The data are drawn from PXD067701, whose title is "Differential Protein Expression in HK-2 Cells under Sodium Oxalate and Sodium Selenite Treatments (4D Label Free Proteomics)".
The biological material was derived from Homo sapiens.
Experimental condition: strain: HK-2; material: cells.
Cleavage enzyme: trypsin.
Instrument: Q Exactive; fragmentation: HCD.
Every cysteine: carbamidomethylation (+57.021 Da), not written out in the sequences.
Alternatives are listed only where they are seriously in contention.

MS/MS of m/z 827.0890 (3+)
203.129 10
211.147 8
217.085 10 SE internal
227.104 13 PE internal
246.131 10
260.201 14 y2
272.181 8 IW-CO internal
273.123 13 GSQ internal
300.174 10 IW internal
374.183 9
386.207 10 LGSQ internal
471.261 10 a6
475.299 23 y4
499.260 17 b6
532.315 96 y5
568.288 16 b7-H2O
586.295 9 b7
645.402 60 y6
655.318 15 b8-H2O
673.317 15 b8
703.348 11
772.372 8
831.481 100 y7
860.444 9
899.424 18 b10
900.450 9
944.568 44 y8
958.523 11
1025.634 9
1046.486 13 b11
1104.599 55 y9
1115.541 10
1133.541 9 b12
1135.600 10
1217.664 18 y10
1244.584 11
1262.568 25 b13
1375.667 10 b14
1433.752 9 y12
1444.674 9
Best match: AAEGGLSSPEFSELCIWLGSQIK, firm
PTMs: only the fixed ones
Chemical formula: C110H171N27O36S
Mass error: +14.1 ppm
Matched intensity: 83%
Bond coverage: 14 of 22
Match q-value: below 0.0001
Residues whose order the peaks leave open: A1-L6, P9-E10, S20-Q21, I22-K23